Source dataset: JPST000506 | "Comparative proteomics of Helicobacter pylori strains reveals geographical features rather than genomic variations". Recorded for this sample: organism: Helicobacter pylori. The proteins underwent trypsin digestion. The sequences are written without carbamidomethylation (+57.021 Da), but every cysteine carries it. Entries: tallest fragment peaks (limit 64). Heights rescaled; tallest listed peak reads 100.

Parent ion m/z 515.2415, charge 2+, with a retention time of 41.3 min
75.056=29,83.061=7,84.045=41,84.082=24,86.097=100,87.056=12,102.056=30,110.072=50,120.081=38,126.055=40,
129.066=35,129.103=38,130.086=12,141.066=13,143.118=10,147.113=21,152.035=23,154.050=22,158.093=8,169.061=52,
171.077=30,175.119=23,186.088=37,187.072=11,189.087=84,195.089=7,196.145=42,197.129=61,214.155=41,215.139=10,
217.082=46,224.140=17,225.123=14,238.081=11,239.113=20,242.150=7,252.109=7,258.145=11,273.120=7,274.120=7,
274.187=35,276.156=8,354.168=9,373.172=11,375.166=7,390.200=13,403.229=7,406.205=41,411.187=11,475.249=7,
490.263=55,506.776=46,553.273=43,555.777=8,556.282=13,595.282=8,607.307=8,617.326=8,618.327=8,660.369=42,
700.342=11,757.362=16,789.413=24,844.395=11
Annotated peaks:
| m/z | ion |
|---|---|
| 175.119 | y1 +R |
| 406.205 | y4 +GSS |
| 553.273 | y5 +F |
| 700.342 | y6 +F |
| 757.362 | y7 +G |
| 844.395 | y8 +S |
| 186.088 | b2 +GQ |
| 273.120 | b3 +S |
| 169.061 | b2-NH3 |
| 158.093 | a2 |
| 84.045 | Q-NH3 immonium |
| 120.081 | F immonium |
Peptide: GQSGFFGSSR
Confidence: almost certain
Not ruled out: -
Molecular formula: C44H64N14O15
Theoretical neutral mass: 1028.4676 Da
Error: +0.9 ppm
Share of listed intensity explained: 21%
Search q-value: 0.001
Protein: UPF0323 lipoprotein HP_0232 (HP_0232, O25018)
Position in protein: 190-199
Neutral mass: 1028.468 Da
Stretches of unproven order: G1-Q2, G7-S9